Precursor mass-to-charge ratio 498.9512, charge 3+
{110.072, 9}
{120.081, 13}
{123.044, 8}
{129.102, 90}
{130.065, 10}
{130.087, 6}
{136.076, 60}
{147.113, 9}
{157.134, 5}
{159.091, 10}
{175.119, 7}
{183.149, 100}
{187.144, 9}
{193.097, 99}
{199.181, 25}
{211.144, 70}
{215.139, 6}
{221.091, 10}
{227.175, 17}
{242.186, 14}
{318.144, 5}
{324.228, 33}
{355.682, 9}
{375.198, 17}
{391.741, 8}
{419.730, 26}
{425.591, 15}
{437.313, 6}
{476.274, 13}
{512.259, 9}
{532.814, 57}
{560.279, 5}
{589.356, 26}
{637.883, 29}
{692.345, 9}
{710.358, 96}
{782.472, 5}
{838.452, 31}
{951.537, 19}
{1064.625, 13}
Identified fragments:
110.07 → immonium H
129.10 → y1-H2O
130.09 → y1-NH3
136.08 → immonium Y
147.11 → y1
183.15 → int PI-CO
193.10 → a2
199.18 → int II-CO
211.14 → int PI
221.09 → b2
227.18 → int II
242.19 → int IK
318.14 → b3
324.23 → int PII
355.68 → y8++
375.20 → y5
419.73 → y9++
425.59 → y13+++
437.31 → int PIII
476.27 → y10++
512.26 → y6
532.81 → y11++
589.36 → y12++
637.88 → y13++
692.35 → y8-H2O
710.36 → y8
838.45 → y9
951.54 → y10
1064.63 → y11
Proposed sequence: GYPIIIKPTHGGGGK
P(correct): 99%
Alternative assignments: -
PTMs: none
Formula: C69H111N19O18
Calculated monoisotopic mass: 1493.8354 Da
Precursor mass error: -2.5 ppm
Backbone bonds with an ion: 9 of 14
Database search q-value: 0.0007
Measured neutral mass: 1493.832 Da
Cleavage: one end was not made by the enzyme

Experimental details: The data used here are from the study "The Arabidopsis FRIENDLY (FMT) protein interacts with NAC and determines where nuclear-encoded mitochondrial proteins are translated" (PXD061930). Source organism: Arabidopsis thaliana. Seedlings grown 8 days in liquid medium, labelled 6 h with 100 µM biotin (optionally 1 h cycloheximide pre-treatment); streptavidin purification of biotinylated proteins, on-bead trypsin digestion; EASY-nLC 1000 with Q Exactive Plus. The digestion used trypsin. MS/MS acquired on Q Exactive Plus.